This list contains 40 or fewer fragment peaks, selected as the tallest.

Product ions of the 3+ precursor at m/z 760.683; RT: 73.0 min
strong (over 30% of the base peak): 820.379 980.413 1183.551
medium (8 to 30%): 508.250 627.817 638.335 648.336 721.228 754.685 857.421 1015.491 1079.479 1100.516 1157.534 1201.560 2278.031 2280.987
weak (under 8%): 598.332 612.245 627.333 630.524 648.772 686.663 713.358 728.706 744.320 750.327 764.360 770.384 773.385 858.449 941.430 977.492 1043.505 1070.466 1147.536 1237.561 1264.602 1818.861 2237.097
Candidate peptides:
1. LEVFHSGSWGTVC[Carbamidomethyl]DDSWGIK: good
Elemental formula: C102H146N26O32S | Calculated monoisotopic mass: 2279.0317 Da | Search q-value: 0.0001 | From protein: Scavenger receptor cysteine-rich type 1 protein M130-like (LOC109094970, A0A9Q9WZ71) | Residues whose order the peaks leave open: L1-S6, D14-K20
Peak assignments:
b6: 713.358
p-H2O^3+: 754.685
b7: 770.384
y7: 820.379
b8: 857.421
y8: 980.413
b9: 1043.505
y9: 1079.479
b10: 1100.516
b11-H2O: 1183.551
b11: 1201.560
y11: 1237.561

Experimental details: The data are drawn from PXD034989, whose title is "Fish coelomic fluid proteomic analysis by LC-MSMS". The protease used was trypsin. Instrument: timsTOF Pro.